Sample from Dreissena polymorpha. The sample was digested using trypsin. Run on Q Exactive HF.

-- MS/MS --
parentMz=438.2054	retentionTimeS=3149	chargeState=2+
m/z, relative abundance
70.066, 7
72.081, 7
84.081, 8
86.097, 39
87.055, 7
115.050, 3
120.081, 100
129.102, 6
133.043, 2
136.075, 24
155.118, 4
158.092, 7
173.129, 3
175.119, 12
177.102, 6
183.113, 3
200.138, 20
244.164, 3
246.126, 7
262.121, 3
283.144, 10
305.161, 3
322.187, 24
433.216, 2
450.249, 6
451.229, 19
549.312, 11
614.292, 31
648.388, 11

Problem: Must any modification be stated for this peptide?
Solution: Negative.

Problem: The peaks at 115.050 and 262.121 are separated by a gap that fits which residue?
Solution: The difference is 147.071, which corresponds to phenylalanine (F), residue mass 147.068.

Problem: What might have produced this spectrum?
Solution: GGFYEFR
Est. probability: 99%

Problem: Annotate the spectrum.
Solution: a2 at 87.055; b2 at 115.050; F immonium at 120.081; Y immonium at 136.075; y1-NH3 at 158.092; y1 at 175.119; b3 at 262.121; y2-NH3 at 305.161; y2 at 322.187; y3-H2O at 433.216; y3 at 451.229; y4 at 614.292